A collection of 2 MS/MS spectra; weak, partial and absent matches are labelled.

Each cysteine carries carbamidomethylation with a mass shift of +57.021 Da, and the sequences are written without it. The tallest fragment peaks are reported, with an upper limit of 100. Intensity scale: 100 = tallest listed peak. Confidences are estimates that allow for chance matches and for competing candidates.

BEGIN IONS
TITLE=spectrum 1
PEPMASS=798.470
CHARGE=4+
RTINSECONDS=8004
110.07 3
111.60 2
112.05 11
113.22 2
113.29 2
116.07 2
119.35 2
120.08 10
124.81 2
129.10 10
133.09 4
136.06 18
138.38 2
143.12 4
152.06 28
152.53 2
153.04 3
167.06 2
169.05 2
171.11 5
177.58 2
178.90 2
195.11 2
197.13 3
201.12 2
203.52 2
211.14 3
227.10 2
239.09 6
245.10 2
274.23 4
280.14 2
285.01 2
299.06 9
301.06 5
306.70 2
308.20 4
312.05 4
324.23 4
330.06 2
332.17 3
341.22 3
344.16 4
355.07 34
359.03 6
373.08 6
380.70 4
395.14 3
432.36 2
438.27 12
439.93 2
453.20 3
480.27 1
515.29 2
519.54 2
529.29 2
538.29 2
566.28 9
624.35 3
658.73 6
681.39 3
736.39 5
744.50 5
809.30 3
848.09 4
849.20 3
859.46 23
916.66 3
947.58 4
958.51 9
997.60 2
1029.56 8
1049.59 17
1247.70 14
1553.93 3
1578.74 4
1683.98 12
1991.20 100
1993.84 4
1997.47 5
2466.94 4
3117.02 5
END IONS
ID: AVPPEEIPPVVAPPIPLLLPTPEEKKPPPK isolated at M+1 90%
Explained peaks: y1-H2O at 129.10; a2 at 143.12; b2 at 171.11; internal-IPP at 308.20; internal-IPL at 324.23; y3 at 341.22; y4 at 438.27; internal-PPEE at 453.20; internal-PPEEI at 566.28; y11++ at 624.35; b7 at 736.39; y17++ at 947.58; b10 at 1029.56; y9 at 1049.59; y11 at 1247.70; y15 at 1683.98; y18 at 1991.20

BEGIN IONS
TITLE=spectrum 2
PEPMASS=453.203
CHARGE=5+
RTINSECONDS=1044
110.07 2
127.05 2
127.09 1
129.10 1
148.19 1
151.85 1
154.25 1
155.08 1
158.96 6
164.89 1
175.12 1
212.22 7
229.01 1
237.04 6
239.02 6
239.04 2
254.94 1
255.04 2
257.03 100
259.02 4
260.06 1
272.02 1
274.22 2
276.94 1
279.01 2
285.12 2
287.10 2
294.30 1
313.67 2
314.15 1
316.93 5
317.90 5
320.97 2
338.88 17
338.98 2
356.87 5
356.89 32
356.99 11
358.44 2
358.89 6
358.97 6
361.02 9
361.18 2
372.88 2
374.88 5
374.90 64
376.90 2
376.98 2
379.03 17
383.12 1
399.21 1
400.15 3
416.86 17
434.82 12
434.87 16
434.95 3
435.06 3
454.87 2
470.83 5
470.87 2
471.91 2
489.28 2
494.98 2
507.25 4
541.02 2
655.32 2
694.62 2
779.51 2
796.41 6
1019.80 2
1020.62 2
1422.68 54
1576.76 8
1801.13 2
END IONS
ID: DGNP[+15.9949]GNDGPP[+15.9949]GRDGQP[+15.9949]GHKGER 75%
Explained peaks: H immonium at 110.07; y1 at 175.12; b3 at 287.10; y5++ at 313.67; y3 at 361.18; b4-NH3 at 383.12; b4 at 400.15; y4 at 489.28; y14+++ at 507.25; y12++ at 655.32; y7 at 796.41; y13 at 1422.68; y15 at 1576.76

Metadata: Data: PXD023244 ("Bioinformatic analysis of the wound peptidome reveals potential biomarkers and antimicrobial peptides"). Species sampled: Homo sapiens. Sample details: material: wound fluid; method: Q Exactive HF-X, label free, data-dependent acquisition. Digestion was done with trypsin.